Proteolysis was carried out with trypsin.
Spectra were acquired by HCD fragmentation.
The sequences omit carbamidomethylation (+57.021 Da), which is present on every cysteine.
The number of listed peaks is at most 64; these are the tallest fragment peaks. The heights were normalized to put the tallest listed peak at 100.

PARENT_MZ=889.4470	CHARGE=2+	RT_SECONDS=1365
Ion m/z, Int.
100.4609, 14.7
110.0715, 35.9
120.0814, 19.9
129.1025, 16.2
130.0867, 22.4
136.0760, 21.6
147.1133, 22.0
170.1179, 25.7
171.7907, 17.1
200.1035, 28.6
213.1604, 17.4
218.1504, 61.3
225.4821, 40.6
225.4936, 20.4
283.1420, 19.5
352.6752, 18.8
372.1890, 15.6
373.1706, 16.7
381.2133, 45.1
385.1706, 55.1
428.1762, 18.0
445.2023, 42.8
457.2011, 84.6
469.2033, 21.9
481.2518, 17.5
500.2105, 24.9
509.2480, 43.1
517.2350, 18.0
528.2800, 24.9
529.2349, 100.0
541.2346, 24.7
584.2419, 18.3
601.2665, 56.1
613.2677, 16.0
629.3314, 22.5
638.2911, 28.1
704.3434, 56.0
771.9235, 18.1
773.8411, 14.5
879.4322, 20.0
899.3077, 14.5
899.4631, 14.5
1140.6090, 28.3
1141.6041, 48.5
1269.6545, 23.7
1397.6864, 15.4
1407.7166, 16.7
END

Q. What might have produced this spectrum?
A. AQTAHEGALNGVTFYAK - 99%

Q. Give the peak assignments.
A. imm H = 110.0715, imm F = 120.0814, y(1)-H2O+ = 129.1025, y(1)-NH3+ = 130.0867, imm Y = 136.0760, y(1)+ = 147.1133, b(2)+ = 200.1035, y(2)+ = 218.1504, b(3)-H2O+ = 283.1420, b(4)+ = 372.1890, y(3)+ = 381.2133, a(5)+ = 481.2518, b(5)+ = 509.2480, b(11)-NH3++ = 517.2350, y(4)+ = 528.2800, y(5)+ = 629.3314, b(6)+ = 638.2911, b(9)+ = 879.4322, y(8)+ = 899.4631, y(11)+ = 1140.6090, y(12)+ = 1269.6545, b(14)+ = 1397.6864

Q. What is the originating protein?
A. Lanosterol synthase (Lss, Q8BLN5), residues 71 to 87.